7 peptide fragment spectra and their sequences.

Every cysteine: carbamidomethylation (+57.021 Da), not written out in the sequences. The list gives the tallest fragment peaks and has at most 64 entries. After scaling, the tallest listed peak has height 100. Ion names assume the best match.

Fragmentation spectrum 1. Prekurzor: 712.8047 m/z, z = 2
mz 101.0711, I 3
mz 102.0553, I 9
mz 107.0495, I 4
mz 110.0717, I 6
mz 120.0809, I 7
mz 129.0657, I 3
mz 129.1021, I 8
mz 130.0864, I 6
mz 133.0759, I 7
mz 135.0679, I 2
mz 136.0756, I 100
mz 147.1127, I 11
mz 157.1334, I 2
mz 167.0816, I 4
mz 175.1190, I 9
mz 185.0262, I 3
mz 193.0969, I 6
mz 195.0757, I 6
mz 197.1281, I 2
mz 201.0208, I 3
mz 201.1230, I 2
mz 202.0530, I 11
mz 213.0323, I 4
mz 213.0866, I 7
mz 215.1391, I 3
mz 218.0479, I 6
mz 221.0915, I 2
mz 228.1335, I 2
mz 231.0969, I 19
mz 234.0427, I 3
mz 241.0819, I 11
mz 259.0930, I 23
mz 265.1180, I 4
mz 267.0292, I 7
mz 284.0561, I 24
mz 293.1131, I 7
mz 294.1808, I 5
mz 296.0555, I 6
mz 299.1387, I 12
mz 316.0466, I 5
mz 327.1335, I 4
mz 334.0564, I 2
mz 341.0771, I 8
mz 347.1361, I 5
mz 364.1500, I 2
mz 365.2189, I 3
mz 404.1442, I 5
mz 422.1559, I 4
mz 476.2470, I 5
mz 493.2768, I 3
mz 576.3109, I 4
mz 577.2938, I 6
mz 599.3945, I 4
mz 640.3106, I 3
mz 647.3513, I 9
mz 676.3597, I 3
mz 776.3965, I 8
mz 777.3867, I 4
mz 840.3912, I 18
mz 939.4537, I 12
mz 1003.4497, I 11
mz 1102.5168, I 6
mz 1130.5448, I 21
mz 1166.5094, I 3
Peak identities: 136.0756 = immonium Y, 259.0930 = b2, 231.0969 = a2, 840.3912 = y7, 299.1387 = int(YY-CO), 939.4537 = y8-CH4SO, 147.1127 = y1, 1003.4497 = y8, 241.0819 = b2-H2O, 647.3513 = y6-CH4SO, 102.0553 = a1, 776.3965 = y7-CH4SO, 129.1021 = y1-H2O, 120.0809 = immonium F, 293.1131 = int(EY), 1102.5168 = y9-CH4SO, 130.0864 = y1-NH3, 294.1808 = y2, 404.1442 = b3-H2O, 476.2470 = y4-NH3, 347.1361 = int(AM(ox)Q), 265.1180 = int(EY-CO), 422.1559 = b3, 327.1335 = int(YY), 576.3109 = y5-CH4SO, 493.2768 = y4, 365.2189 = y3, 640.3106 = y5, 101.0711 = immonium Q, 1166.5094 = y9, 364.1500 = int(YEA)
Best match: EEYYEAM(ox)QAFK
Certainty: firm, 99%
Other possibilities: none close
Precursor mass error: -1.2 ppm
Explained intensity: 64%
From protein: Serotransferrin (tfa, B8JL43)

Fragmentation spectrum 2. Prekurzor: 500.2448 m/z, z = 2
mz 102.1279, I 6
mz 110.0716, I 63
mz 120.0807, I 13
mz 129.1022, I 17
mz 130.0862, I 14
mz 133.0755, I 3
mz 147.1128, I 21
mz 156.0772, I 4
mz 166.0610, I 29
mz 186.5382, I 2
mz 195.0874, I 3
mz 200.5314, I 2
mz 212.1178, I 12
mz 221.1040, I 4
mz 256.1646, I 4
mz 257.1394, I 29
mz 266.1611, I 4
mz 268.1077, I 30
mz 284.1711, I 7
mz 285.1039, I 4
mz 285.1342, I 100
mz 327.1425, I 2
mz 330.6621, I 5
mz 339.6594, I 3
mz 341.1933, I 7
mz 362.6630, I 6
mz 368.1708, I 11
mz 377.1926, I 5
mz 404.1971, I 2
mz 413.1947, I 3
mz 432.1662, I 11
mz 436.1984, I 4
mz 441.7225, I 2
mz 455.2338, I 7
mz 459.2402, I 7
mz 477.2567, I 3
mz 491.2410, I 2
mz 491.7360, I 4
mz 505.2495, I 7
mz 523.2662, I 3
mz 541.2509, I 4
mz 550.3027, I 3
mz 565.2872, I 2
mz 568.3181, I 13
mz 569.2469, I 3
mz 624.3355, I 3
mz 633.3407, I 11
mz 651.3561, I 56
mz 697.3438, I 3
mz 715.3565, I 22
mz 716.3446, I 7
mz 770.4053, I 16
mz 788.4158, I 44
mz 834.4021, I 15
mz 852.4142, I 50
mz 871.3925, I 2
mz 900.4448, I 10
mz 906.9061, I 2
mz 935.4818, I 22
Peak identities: 285.1342 = b2, 110.0716 = immonium H, 651.3561 = y6-CH4SO, 852.4142 = y7, 788.4158 = y7-CH4SO, 257.1394 = a2, 715.3565 = y6, 147.1128 = y1, 129.1022 = y1-H2O, 130.0862 = y1-NH3, 120.0807 = immonium F, 568.3181 = y5, 368.1708 = b3-CH4SO, 432.1662 = b3, 455.2338 = y4, 284.1711 = y2, 341.1933 = y3, 491.7360 = prec-NH3^2, 266.1611 = y2-H2O, 285.1039 = int(HM(ox)), 195.0874 = int(GH), 491.2410 = prec-H2O^2
Best match: FHM(ox)INGHK
Certainty: firm, 99%
Other possibilities: none close
Precursor mass error: -0.6 ppm
Explained intensity: 67%

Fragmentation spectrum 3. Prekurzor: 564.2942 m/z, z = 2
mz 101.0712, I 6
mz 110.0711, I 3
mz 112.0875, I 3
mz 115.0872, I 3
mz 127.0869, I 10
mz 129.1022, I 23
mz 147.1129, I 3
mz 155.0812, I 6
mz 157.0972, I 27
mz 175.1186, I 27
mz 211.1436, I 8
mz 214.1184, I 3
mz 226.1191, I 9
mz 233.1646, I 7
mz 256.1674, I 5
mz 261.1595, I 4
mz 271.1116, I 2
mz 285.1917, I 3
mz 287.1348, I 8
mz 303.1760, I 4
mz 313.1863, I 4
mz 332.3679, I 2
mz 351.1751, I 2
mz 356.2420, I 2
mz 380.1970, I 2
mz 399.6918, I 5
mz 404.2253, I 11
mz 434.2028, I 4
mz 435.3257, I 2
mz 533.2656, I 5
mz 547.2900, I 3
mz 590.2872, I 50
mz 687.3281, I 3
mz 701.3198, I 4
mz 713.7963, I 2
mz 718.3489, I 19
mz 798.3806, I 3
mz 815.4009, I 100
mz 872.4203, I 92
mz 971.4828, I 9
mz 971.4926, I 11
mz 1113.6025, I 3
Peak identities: 815.4009 = y8, 872.4203 = y9, 590.2872 = y6, 157.0972 = b2, 175.1186 = y1, 129.1022 = a2, 718.3489 = y7, 971.4926 = y10, 404.2253 = y4, 127.0869 = int(GP-CO), 226.1191 = int(PQ), 287.1348 = y6-NH3^2, 155.0812 = int(GP), 101.0712 = immonium Q, 399.6918 = y8-NH3^2, 256.1674 = b3, 533.2656 = y5, 701.3198 = y7-NH3, 313.1863 = b4, 303.1760 = y3, 112.0875 = immonium R-NH3, 285.1917 = a4, 798.3806 = y8-NH3
Best match: GVVGPQGETGAR
Certainty: firm, 99%
Other possibilities: none close
Precursor mass error: +0.7 ppm
Explained intensity: 86%
From protein: Collagen alpha-3(IX) chain precursor (col9a3, F1R1F1)

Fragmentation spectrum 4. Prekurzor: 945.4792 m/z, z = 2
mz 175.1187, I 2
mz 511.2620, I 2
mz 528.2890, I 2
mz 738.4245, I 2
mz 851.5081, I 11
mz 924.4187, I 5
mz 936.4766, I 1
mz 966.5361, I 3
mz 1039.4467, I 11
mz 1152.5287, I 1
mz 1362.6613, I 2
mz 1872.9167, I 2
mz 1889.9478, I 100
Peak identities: 1889.9478 = prec, 1039.4467 = b9, 851.5081 = y7, 924.4187 = b8, 966.5361 = y8, 738.4245 = y6, 511.2620 = y4-NH3, 1362.6613 = b12, 528.2890 = y4, 175.1187 = y1, 1152.5287 = b10, 936.4766 = prec-H2O^2
Best match: AFTGREFDDLPLPQQR
Certainty: good, 90%
Other possibilities: none close
Precursor mass error: +0.4 ppm
Explained intensity: 99%
From protein: Calcium-transporting ATPase (atp2a1, Q642Z0)

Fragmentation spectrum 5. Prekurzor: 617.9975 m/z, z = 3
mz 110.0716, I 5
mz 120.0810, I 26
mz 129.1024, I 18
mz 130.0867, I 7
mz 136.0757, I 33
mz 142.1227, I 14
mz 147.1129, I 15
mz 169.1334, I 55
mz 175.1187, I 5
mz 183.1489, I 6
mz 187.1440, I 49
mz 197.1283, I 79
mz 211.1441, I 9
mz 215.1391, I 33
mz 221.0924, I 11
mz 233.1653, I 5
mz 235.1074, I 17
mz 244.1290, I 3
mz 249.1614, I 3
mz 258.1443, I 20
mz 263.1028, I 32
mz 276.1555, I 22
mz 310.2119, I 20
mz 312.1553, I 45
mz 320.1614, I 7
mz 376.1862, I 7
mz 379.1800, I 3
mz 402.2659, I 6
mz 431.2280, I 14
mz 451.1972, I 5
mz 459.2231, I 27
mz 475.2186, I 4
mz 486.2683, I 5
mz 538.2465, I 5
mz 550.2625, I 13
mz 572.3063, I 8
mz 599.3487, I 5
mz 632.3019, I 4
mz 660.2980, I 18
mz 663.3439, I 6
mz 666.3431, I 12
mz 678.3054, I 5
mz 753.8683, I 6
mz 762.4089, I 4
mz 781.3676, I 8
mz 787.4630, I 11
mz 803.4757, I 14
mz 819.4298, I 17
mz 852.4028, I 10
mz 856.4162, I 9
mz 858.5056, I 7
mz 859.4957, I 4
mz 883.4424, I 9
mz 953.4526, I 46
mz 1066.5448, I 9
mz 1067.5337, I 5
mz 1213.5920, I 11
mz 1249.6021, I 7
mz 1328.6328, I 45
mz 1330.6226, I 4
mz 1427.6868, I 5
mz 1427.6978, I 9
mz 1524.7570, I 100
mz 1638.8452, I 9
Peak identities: 1524.7570 = y13, 197.1283 = b2-H2O, 187.1440 = a2, 953.4526 = y8, 312.1553 = int(PVD), 1328.6328 = y11, 215.1391 = b2, 263.1028 = int(DF), 459.2231 = int(PVDF), 120.0810 = immonium F, 276.1555 = y2, 310.2119 = b3-H2O, 258.1443 = y2-H2O, 129.1024 = y1-H2O, 235.1074 = int(DF-CO), 819.4298 = y14^2, 147.1129 = y1, 666.3431 = y5, 1213.5920 = y10, 852.4028 = y7, 211.1441 = int(LP), 1427.6978 = y12, 1066.5448 = y9, 572.3063 = int(PVDFI), 781.3676 = y6, 130.0867 = y1-NH3, 376.1862 = int(DFI), 753.8683 = y13-H2O^2, 183.1489 = int(LP-CO), 538.2465 = y4, 244.1290 = int(DK)
Best match: ITLPVDFITADKFDEK
Certainty: firm, 99%
Other possibilities: none close
Precursor mass error: +2.2 ppm
Explained intensity: 70%
From protein: Phosphoglycerate kinase (pgk1, Q7ZV29)

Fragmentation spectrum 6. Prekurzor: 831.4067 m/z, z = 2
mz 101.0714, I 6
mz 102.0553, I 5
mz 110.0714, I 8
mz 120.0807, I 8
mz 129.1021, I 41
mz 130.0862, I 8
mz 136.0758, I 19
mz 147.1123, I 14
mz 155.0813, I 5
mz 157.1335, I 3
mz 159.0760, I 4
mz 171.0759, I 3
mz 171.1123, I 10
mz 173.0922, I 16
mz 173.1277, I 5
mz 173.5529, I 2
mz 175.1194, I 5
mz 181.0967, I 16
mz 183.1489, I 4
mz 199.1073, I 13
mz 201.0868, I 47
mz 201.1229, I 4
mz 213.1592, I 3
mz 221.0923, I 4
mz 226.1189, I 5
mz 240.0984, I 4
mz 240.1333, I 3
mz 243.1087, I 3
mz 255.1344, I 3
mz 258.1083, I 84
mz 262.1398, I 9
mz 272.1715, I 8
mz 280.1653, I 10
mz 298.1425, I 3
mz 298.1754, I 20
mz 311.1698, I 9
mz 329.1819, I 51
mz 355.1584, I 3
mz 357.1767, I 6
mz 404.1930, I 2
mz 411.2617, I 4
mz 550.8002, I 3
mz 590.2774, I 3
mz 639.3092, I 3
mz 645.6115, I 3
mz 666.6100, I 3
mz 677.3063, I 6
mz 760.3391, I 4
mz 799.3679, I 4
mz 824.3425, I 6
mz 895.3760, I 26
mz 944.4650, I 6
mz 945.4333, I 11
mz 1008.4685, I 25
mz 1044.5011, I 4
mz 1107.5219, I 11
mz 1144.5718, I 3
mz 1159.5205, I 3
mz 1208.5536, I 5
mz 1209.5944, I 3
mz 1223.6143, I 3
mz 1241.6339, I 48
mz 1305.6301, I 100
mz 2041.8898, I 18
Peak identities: 1305.6301 = y12, 258.1083 = b3, 329.1819 = a4, 1241.6339 = y12-CH4SO, 201.0868 = b2, 129.1021 = y1-H2O, 895.3760 = y8, 1008.4685 = y9, 298.1754 = int(VPT), 181.0967 = int(PT-H2O), 173.0922 = a2, 147.1123 = y1, 199.1073 = int(PT), 1107.5219 = y10, 280.1653 = int(VPT-H2O), 171.1123 = int(PT-CO), 262.1398 = y2, 130.0862 = y1-NH3, 677.3063 = y6, 824.3425 = y7, 944.4650 = y9-CH4SO, 357.1767 = b4, 173.1277 = int(TV-CO), 102.0553 = immonium E, 201.1229 = int(TV), 240.0984 = b3-H2O, 411.2617 = int(PTVI), 213.1592 = int(VI), 590.2774 = y5
Best match: AEGVPTVIAM(ox)SNDVDK
Certainty: firm, 99%
Other possibilities: none close
Precursor mass error: +0.6 ppm
Explained intensity: 77%
From protein: Collagen alpha-2(VI) chain (col6a2, A0A8M9PVL2)

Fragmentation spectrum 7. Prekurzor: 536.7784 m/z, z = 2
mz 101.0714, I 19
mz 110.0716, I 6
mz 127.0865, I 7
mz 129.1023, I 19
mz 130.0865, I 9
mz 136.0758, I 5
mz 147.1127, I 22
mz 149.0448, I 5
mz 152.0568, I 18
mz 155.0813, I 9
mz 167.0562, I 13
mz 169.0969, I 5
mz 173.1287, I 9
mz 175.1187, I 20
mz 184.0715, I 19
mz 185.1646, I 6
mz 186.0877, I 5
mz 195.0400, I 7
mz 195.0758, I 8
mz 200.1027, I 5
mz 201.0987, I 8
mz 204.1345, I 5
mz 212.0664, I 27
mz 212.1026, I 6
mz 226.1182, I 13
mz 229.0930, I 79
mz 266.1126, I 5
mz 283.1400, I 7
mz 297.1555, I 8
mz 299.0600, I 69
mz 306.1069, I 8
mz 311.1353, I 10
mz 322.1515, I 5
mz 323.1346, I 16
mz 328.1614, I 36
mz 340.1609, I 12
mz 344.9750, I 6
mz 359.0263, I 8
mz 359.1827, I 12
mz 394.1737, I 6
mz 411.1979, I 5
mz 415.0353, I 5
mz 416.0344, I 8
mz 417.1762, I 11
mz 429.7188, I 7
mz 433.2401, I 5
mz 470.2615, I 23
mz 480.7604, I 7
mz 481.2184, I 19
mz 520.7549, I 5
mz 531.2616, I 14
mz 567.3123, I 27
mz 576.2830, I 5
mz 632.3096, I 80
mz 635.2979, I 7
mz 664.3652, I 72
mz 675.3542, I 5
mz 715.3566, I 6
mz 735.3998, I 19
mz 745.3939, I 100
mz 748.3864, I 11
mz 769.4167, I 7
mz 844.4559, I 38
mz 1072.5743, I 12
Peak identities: 745.3939 = y6, 632.3096 = y5, 229.0930 = b2, 844.4559 = y7, 328.1614 = b3, 212.0664 = b2-NH3, 175.1187 = y1, 101.0714 = immonium Q, 531.2616 = y4, 311.1353 = b3-NH3, 201.0987 = a2
Best match: NNVITNNQR
Certainty: firm, 99%
Other possibilities: none close
Precursor mass error: +0.1 ppm
Explained intensity: 41%
From protein: Phosphoglycerate kinase (pgk1, Q7ZV29)

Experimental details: The material is from Danio rerio. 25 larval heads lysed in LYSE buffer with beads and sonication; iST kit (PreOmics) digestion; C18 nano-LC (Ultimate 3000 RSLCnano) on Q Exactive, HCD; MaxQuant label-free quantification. Proteolysis was carried out with trypsin. Spectrometer: Q Exactive. Processing: isotope clusters collapsed and converted to charge 1; other peaks left as measured.